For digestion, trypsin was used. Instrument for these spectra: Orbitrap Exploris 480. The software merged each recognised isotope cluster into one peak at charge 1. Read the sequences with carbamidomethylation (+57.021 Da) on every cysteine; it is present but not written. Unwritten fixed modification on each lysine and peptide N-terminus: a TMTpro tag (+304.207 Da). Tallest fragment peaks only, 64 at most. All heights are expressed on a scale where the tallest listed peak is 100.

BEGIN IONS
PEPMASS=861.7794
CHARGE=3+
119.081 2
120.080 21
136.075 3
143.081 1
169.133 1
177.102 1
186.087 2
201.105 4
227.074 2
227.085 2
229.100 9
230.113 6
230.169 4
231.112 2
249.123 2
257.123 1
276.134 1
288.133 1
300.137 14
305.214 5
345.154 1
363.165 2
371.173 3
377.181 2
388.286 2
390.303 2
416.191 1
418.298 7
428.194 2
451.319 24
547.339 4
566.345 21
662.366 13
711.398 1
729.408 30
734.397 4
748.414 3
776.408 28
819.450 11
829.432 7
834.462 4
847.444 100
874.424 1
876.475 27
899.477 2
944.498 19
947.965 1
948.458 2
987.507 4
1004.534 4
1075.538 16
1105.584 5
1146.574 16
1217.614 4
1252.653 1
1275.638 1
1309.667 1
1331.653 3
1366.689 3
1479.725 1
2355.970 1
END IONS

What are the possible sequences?
LEDNAPMAAGGFTQFYDK
Estimated confidence: 90%

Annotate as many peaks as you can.
y1+: 451.32
y2+: 566.35
y3+: 729.41
y4+: 876.48
y5+: 1004.53
y6+: 1105.58
y7+: 1252.65
y8+: 1309.67
y9+: 1366.69
b1+: 418.30
b2+: 547.34
b3+: 662.37
b4+: 776.41
b5+: 847.44
b6+: 944.50
b7+: 1075.54
b8+: 1146.57
b9+: 1217.61
b11+: 1331.65
y3-H2O+: 711.40
y5-NH3+: 987.51
b5-H2O+: 829.43
a1+: 390.30
a4+: 748.41
a5+: 819.45
internal AA: 143.08
internal NA: 186.09
internal PM-CO: 201.11
internal PM: 229.10
internal TQ: 230.11
internal FT-H2O: 231.11
internal FT: 249.12
internal AAGG: 257.12
internal QF: 276.13
internal APM: 300.14
internal GGFT: 363.17
internal APMA: 371.17
internal FTQ: 377.18
internal PMAAG: 428.19
imm(F): 120.08
imm(Y): 136.08
cleaved tag: 305.21